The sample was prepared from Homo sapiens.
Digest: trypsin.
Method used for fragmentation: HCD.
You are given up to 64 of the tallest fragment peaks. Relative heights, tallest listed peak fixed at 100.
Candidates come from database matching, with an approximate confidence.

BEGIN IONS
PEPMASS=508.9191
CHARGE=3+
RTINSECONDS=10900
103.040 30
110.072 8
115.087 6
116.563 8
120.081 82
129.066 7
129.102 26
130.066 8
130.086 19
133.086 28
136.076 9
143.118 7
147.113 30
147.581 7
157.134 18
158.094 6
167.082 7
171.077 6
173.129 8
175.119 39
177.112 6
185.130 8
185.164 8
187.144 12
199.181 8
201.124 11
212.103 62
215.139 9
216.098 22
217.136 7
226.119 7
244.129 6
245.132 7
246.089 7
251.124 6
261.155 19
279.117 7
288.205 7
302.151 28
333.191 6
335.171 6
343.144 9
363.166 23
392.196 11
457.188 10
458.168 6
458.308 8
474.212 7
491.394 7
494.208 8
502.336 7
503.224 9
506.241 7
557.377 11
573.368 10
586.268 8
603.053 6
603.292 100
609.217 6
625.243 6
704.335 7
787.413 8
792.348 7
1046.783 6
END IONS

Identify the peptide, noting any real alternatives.
#1 NTFMMIALPNMNK (99%)

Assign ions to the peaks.
y1: 147.113
y2: 261.155
y3: 392.196
y4: 506.241
y5: 603.292
y5^2: 302.151
y7: 787.413
b2: 216.098
b3: 363.166
b4: 494.208
b5: 625.243
y1-H2O: 129.102
y1-NH3: 130.086
y2-NH3: 244.129
y5-NH3: 586.268
b7-NH3: 792.348
a3: 335.171
int IA-CO: 157.134
int IA: 185.130
int PN: 212.103
int MI-CO: 217.136
int MI: 245.132
int NM: 246.089
int FM: 279.117
int PNM: 343.144
int PNMN: 457.188
immonium F: 120.081